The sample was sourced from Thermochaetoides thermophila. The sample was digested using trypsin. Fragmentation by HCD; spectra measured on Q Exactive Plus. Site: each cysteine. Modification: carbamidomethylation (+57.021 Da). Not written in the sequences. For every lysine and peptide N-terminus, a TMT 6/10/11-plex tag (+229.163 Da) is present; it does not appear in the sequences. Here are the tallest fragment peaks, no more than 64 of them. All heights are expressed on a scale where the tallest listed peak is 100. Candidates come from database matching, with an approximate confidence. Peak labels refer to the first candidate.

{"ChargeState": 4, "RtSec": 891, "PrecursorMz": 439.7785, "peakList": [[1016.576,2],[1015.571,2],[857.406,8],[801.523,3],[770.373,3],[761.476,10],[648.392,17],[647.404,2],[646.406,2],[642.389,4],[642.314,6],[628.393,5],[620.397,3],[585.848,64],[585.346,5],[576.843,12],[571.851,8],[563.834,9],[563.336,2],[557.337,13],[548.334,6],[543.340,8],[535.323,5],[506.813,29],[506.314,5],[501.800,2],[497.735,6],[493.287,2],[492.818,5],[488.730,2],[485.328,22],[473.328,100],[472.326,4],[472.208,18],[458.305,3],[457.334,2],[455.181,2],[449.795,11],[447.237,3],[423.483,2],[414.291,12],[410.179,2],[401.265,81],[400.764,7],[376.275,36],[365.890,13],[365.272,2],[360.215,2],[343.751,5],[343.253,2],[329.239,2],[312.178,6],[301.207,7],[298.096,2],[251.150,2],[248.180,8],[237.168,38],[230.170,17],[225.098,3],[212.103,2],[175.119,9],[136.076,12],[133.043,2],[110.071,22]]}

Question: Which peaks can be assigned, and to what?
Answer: 376.28 [y1] | 473.33 [y2] | 237.17 [y2^2] | 329.24 [b1] | 343.75 [b2^2] | 801.52 [b3] | 401.27 [b3^2] | 449.80 [b4^2] | 506.81 [b5^2] | 557.34 [b6^2] | 585.85 [b7^2] | 642.39 [b8^2] | 548.33 [b6-H2O^2] | 576.84 [b7-H2O^2] | 212.10 [internal-PN] | 230.17 [whole tag]

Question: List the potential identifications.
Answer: VKDPNTGLPK (secure, 99%)
Apparently also in the isolation window: ALAYIHSQGICHR [z=4] - 175.12 [y1] | 312.18 [y2] | 414.29 [b2] | 472.21 [y3] | 485.33 [b3] | 642.31 [y5] | 648.39 [b4] | 761.48 [b5] | 770.37 [y6] | 857.41 [y7]